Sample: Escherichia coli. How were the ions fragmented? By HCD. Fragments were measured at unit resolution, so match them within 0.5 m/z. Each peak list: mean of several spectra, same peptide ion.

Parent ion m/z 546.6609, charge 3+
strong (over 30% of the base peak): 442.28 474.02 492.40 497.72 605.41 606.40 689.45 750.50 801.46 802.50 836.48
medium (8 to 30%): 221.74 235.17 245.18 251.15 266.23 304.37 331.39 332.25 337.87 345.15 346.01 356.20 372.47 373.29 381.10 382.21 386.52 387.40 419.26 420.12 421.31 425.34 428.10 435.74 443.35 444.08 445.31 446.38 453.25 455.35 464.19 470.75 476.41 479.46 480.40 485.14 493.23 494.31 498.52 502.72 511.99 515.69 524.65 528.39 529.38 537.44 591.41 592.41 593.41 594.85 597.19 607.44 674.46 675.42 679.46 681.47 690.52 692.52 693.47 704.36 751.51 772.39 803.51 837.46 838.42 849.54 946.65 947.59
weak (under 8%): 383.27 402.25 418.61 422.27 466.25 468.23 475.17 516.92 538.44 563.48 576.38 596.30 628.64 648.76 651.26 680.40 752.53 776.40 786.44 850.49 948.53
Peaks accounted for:
251.15 b2
266.23 y2
421.31 b4
425.34 y8^2+
474.02 y9^2+
476.41 y4-H2O
492.40 b5
493.23 b5 isotope
494.31 y4
524.65 y10^2+
591.41 b6
605.41 y5-NH3
606.40 y5-NH3 isotope
674.46 b7-H2O
675.42 b7-H2O isotope
679.46 y6
680.40 y6 isotope
692.52 b7
750.50 y7
751.51 y7 isotope
849.54 y8
850.49 y8 isotope
946.65 y9
947.59 y9 isotope
Candidate: HLAVAVTPVAGQLDL[+6.0201]K
Probability: 99%
Also possible: -
Modifications: a heavy SILAC label on L15
Molecular formula: C68[13C]6H126N20O21
Monoisotopic mass: 1636.9608 Da
Backbone bonds with an ion: 10 of 15
Protein match: Cys-tRNA(Pro)/Cys-tRNA(Cys) deacylase YbaK (ybaK, P0AAR3)